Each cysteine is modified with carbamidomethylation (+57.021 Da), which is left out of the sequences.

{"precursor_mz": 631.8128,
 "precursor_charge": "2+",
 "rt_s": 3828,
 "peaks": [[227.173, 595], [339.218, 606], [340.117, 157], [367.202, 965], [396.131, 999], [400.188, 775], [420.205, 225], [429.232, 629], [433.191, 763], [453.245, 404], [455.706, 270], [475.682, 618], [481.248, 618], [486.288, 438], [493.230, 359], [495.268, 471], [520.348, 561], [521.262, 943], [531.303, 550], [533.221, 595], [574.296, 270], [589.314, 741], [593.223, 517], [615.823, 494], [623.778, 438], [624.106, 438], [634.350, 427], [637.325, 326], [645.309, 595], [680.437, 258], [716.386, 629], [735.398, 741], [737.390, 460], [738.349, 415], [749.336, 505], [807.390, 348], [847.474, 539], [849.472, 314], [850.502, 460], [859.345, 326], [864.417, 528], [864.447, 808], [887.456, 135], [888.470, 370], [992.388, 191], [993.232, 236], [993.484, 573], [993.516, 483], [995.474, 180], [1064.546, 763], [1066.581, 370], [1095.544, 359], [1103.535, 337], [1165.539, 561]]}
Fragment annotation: {"y4": 420.21, "y5": 521.26, "y6": 634.35, "y7": 735.40, "y8": 864.42, "y9": 993.48, "y11": 1165.54}
Hits:
  PATEETLTSEGK | probable
Modified residues: none | Molecular formula: C52H87N13O23 | Calculated mass: 1261.6038 Da | Precursor error: +5.8 ppm | Share of listed intensity explained: 15% | Bonds covered: 7 of 11 | Organism: Flavobacterium johnsoniae | Neutral mass: 1261.611 Da | Cleavage: one end was not made by the enzyme | Order not shown by the fragments: A2-T3, S9-K12

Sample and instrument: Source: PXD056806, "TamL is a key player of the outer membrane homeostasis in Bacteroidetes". The sample material stems from Flavobacterium johnsoniae. Recorded for this sample: medium: CYE medium. Protein digestion was performed with trypsin. The instrument in this experiment was timsTOF Pro.